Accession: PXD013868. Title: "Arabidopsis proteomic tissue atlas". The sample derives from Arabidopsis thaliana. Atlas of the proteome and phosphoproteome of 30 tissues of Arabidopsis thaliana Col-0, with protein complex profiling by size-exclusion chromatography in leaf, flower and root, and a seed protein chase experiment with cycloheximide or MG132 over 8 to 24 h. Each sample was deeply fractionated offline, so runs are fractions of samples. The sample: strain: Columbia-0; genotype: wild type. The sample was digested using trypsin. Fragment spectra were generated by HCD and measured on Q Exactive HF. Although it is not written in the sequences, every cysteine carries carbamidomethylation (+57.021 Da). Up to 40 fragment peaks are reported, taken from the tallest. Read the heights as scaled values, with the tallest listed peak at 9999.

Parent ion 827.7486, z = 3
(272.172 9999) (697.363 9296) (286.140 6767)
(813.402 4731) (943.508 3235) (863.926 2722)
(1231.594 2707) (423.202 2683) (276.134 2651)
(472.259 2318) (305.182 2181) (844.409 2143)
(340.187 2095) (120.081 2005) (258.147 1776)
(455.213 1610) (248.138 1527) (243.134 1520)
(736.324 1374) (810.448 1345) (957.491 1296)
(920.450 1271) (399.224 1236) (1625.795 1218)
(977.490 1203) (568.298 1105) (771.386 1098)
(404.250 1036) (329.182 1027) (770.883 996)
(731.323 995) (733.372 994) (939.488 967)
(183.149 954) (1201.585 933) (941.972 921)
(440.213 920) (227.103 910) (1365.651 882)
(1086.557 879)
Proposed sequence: DGLLEAGVTPYNGFTYEHIVGTK - 90%
Elemental formula: C113H169N27O36
Precursor mass error: +0.7 ppm
Share of listed intensity explained: 31%
Backbone bonds with an ion: 8 of 22
Precursor neutral mass: 2480.224 Da
Matched peaks: y3 at 305.18; y4 at 404.25; y14 at 1625.80; y14++ at 813.40; y15++ at 863.93; y17++ at 941.97; y18++ at 977.49; b3 at 286.14; b4 at 399.22; a3 at 258.15; int. AGVT at 329.18; imm. F at 120.08
Probable second peptide in the scan: QFFPDVAIGYEDPR [z=2] - y2 at 272.17; b2 at 276.13; b3 at 423.20; y6 at 736.32; y8 at 920.45; y11 at 1231.59